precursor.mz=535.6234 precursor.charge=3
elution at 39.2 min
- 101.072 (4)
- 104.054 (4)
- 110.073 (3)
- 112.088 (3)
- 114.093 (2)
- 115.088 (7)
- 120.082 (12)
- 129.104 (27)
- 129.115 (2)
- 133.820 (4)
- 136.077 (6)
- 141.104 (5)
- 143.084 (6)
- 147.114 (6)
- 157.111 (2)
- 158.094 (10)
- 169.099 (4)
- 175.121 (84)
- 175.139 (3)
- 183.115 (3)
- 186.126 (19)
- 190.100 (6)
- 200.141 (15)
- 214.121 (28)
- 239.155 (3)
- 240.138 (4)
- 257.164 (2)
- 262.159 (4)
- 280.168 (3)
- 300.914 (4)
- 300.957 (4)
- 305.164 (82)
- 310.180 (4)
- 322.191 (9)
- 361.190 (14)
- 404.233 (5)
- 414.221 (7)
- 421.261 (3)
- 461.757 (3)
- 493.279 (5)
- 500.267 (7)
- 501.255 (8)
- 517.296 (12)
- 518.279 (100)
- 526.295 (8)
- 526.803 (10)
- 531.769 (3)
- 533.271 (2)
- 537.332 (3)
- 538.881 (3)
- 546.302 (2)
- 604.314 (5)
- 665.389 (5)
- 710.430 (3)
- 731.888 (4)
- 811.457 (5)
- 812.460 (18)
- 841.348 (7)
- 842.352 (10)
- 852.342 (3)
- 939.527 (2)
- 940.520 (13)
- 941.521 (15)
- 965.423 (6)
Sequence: AAANSVVNAMHHVGVK [highly likely]
Cleavages seen: 4 of 15; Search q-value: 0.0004; Protein: NAD(P)H-binding protein (C122C_0846, A0A9Q3XVR1); Order not fixed by the main ion series: N4-V6, V7-V15
Annotated peaks:
104.054	Imm-M
110.073	Imm-H
115.088	a2
129.104	y1-H2O
143.084	b2
147.114	y1
186.126	a3
214.121	b3
546.302	y10++
731.888	y14++

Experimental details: Enzyme used for proteolysis: trypsin. Instrument: Q Exactive HF-X (fragmentation by HCD).